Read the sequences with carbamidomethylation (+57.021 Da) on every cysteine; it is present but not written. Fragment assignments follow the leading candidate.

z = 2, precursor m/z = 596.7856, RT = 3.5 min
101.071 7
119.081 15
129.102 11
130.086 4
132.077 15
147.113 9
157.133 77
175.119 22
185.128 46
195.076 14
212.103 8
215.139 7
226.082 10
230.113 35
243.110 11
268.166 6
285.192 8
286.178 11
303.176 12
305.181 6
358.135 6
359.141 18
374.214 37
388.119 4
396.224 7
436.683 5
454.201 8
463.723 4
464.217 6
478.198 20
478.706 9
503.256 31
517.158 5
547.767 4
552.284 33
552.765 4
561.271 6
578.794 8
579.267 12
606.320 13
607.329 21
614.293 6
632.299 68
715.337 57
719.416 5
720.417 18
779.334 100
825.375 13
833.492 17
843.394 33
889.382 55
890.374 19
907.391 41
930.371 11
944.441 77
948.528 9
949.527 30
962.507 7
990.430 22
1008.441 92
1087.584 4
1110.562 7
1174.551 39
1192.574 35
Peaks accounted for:
101.07	immonium Q
157.13	a2
175.12	y1
185.13	b2
212.10	int TQ-H2O
215.14	int LT
230.11	int TQ
268.17	b3-H2O
286.18	b3
303.18	y2
374.21	y3
396.22	b4-H2O
454.20	y7++
503.26	y4
561.27	b5
614.29	y5-H2O
632.30	y5
715.34	y6-CH4SO
779.33	y6
843.39	y7-CH4SO
889.38	y7-H2O
890.37	y7-NH3
907.39	y7
944.44	y8-CH4SO
990.43	y8-H2O
1008.44	y8
Top candidate: ALTQM(+15.99)EEAQR (0.99)
Mods: oxidation on M5 | Elemental formula: C47H81N15O19S | Theoretical neutral mass: 1191.5554 Da | Precursor error: +1.1 ppm | Cleavages seen: 8 of 9 | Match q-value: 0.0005 | Observed mass: 1191.557 Da

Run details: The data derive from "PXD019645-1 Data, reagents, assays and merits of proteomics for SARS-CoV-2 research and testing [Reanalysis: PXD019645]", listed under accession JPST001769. Proteins were proteolysed with trypsin. Acquisition instrument: Orbitrap Fusion Lumos.